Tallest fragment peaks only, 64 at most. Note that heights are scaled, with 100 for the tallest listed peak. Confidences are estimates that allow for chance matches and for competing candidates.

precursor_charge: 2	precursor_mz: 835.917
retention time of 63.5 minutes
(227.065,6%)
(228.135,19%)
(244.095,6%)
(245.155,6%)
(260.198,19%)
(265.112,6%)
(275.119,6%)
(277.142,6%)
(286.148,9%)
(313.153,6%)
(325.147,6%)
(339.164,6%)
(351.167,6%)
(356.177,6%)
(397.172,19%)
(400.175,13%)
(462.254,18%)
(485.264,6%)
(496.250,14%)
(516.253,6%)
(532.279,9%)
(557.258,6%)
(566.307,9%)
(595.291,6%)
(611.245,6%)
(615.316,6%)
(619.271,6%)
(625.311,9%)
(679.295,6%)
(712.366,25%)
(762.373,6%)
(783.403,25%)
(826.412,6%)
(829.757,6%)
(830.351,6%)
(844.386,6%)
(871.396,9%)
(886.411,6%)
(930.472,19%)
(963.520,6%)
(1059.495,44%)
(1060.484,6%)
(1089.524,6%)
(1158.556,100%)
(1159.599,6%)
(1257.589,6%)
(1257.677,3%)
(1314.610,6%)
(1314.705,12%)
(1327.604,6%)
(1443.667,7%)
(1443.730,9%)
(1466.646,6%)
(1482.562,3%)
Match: LNEGVVEFASYSDLK (confidence 99%)
Modifications: none | Chemical formula: C75H115N17O26 | Monoisotopic mass: 1669.8199 Da | Intensity explained: 47% | Bond coverage: 8 of 14 | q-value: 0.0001 | Measured neutral mass: 1669.819 Da
Fragment matches: b2+ (228.135) | int(NE) (244.095) | y2+ (260.198) | b3-H2O+ (339.164) | b4-NH3+ (397.172) | y4+ (462.254) | y5+ (625.311) | y7+ (783.403) | y8+ (930.472) | y9+ (1059.495) | y10+ (1158.556)

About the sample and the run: This one is from Oncorhynchus mykiss. Experimental condition: material: posterior intestinal mucosa; treatment: mock exposure (sterile tryptic soya broth); time: 3 days post exposure; extract: FASP tryptic digest. Enzyme used for proteolysis: trypsin. Instrument used: TripleTOF 5600.